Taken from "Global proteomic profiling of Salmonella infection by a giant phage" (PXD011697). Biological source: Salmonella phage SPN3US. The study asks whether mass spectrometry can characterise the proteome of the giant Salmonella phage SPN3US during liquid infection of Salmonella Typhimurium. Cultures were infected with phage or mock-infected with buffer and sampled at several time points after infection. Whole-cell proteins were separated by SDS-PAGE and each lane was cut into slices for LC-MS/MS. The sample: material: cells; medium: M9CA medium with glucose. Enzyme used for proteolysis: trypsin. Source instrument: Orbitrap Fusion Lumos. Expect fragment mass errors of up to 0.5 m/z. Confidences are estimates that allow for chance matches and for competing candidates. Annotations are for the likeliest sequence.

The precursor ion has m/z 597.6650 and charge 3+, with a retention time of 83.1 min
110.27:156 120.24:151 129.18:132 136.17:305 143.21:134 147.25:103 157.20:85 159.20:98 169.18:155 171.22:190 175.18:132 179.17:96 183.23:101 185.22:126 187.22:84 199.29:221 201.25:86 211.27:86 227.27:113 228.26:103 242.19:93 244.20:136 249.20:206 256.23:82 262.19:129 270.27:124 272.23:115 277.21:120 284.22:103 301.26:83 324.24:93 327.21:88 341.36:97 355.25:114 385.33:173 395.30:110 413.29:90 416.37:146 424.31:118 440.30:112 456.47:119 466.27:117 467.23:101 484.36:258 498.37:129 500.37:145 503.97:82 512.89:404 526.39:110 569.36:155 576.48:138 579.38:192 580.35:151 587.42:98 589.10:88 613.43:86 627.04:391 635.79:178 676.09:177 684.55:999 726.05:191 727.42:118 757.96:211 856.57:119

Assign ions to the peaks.
627.04 (y11^2); 199.29 (b2); 171.22 (a2); 385.33 (y3); 500.37 (y4); 175.18 (y1); 270.27 (b3); 727.42 (y6); 272.23 (y2); 613.43 (y5); 157.20 (y1-H2O)

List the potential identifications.
VVAVGLPPEAMNLDIPR, probability 0.99

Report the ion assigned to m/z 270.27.
The peak at m/z 270.27 belongs to b3, i.e. the first 3 residues (VVA), charge 1+.

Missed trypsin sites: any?
No missed sites.